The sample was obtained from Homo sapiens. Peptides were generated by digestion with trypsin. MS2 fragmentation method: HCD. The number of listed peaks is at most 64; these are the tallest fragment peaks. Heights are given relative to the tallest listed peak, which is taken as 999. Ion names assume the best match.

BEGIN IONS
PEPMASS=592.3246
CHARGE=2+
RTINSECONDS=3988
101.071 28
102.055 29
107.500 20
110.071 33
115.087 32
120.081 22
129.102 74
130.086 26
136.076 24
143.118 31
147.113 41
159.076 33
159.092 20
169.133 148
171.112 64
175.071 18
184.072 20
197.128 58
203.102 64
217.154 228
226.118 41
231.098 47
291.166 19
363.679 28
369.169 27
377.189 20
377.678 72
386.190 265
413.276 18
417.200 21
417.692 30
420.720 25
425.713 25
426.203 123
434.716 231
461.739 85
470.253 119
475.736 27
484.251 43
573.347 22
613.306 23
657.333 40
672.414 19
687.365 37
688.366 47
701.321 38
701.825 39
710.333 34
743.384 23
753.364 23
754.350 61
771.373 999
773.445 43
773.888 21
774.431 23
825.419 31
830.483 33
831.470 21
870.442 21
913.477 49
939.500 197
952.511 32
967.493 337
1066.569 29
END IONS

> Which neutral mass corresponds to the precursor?
Result 1182.635 Da; calc: (m/z − 1.00728) × 2.

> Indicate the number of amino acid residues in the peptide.
The peptide has 11 residues.

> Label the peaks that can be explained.
217.154  y2 +VV
413.276  y4 +PV
159.076  b2 +SA
657.333  b6
771.373  b7 +N
386.190  b7++
434.716  b8++ +P
967.493  b9 +V
484.251  b9++
1066.569  b10 +V
753.364  b7-H2O
754.350  b7-NH3
377.189  b7-H2O++
377.678  b7-NH3++
425.713  b8-H2O++
426.203  b8-NH3++
475.736  b9-NH3++
743.384  a7
939.500  a9
169.133  internal-PV-CO
197.128  internal-PV

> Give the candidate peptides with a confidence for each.
- SAIRDNNPVVV	0.99

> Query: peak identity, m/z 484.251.
The identity of the m/z 484.251 peak is b9++: the first 9 residues (SAIRDNNPV), charge 2+.